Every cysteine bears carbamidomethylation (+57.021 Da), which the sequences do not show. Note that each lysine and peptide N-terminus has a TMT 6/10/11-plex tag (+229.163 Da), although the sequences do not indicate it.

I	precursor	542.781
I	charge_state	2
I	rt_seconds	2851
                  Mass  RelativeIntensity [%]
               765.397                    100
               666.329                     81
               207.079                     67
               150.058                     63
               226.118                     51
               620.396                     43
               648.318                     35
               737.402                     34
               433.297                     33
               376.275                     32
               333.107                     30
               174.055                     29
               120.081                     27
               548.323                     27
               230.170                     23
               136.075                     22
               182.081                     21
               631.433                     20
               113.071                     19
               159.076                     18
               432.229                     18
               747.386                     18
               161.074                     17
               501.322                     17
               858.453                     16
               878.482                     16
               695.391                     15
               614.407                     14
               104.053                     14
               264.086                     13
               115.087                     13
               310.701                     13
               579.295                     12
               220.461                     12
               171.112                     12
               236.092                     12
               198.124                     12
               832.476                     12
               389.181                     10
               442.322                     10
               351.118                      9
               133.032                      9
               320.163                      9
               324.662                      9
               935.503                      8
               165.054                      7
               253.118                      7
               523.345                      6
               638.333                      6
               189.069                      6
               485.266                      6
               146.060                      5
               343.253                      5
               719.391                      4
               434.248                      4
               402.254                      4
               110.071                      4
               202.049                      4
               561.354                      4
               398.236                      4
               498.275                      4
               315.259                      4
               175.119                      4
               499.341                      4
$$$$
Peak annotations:
| m/z | ion |
|---|---|
| 104.053 | imm(M) |
| 120.081 | imm(F) |
| 150.058 | y1 |
| 189.069 | y2-H2O |
| 207.079 | y2 |
| 230.170 | whole tag |
| 320.163 | y3 |
| 432.229 | b2 |
| 579.295 | b3 |
| 638.333 | a4 |
| 648.318 | b4-H2O |
| 666.329 | b4 |
| 737.402 | a5 |
| 747.386 | b5-H2O |
| 765.397 | b5 |
| 878.482 | b6 |
| 935.503 | b7 |
What it could be:
  SDFSVIGM (confidence 0.99)
Molecular formula: C45[13C]4H78N9[15N]O15S | Theoretical neutral mass: 1083.5473 Da | Source protein: Dissimilatory-type sulfite reductase subunit alpha (dsrA, A0A6P1ZMT0) | Position in protein: 232-239 | Protein's organism: Oceanidesulfovibrio marinus | Cleavage: one end was not made by the enzyme | Order taken from the database: S1-D2

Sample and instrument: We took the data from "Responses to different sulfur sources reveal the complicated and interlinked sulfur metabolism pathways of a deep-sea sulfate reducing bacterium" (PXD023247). The analysed material came from Oceanidesulfovibrio marinus. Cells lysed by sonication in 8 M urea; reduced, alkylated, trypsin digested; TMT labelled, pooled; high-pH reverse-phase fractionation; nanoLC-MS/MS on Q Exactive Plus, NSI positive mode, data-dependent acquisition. Experimental condition: run type: fraction series; strain: CS1; material: cells. Digestion protease: trypsin. Fragmentation by HCD; spectra measured on Q Exactive Plus.